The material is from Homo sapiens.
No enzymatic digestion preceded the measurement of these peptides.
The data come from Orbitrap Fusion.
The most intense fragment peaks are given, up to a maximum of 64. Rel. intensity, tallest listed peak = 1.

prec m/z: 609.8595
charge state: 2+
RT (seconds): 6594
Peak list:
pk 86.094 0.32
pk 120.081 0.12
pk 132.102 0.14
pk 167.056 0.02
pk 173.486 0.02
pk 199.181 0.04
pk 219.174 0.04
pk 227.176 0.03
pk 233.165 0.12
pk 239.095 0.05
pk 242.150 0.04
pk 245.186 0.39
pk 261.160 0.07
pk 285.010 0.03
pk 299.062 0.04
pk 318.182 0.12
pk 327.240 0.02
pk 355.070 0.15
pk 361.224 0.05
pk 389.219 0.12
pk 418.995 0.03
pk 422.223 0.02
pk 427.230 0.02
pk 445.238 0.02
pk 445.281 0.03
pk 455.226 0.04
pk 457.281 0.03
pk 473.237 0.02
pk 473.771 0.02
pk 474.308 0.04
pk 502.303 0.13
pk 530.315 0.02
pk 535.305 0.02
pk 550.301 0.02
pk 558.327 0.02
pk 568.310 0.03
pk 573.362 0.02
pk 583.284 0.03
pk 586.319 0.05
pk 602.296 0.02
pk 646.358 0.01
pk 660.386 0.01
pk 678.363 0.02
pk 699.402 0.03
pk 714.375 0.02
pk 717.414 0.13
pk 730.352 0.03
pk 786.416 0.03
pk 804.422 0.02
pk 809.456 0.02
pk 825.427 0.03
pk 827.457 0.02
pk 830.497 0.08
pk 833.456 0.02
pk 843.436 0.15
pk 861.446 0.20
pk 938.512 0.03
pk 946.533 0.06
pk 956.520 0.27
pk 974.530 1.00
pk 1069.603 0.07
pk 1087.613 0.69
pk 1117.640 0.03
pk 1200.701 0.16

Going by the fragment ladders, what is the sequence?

Precursor m/z 609.8595 at 2+ works out to 1217.704 Da neutral mass.

y series read C-terminus first; origin at water plus a proton (19.018):
y1 132.102: +113.084 = L/I
y2 245.186: +113.084 = L/I
y? 573.362: +328.176 = an open gap
y? 660.386: +87.024 = S
y? 717.414: +57.028 = G
y? 830.497: +113.083 = L/I
Subtracting the last y ion from MH+: 388.21 = an open gap

b series from the N-terminal end, starting value H+ (1.007):
b2 261.160: +260.153 = perhaps F + L/I (order unknown)
b3 318.182: +57.022 = G
b4 389.219: +71.037 = A
b5 502.303: +113.084 = L/I
b7 646.358: +144.055 = perhaps G + S (order unknown)
b9 804.422: +158.064 = perhaps A + S, or G + T (order unknown)
b10 861.446: +57.024 = G
b11 974.530: +113.084 = L/I
b12 1087.613: +113.083 = L/I
Whole peptide (MH+, less water) minus the last b ion: 113.09 = L/I

That gives [260.153]GALGS[158.064]GLLL; these steps do not settle the rest. Each L may be isoleucine.

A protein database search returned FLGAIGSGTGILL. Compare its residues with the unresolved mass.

260.153 = FL (calculated 260.152)
158.064 = GT (calculated 158.069)
Its calculated mass is 1217.702 Da, and the precursor gives 1217.704.

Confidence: near certain, 99%
Matched peaks:
immonium L/I: 86.094
immonium F: 120.081
y1: 132.102
y2-H2O: 227.176
a2: 233.165
LGA internal: 242.150
y2: 245.186
b2: 261.160
b3: 318.182
a4: 361.224
b4: 389.219
a5: 474.308
b5: 502.303
y6: 573.362
b7: 646.358
y7: 660.386
y8-H2O: 699.402
y8: 717.414
b9-H2O: 786.416
b9: 804.422
y9: 830.497
a10: 833.456
b10-H2O: 843.436
b10: 861.446
a11: 946.533
b11-H2O: 956.520
b11: 974.530
b12-H2O: 1069.603
b12: 1087.613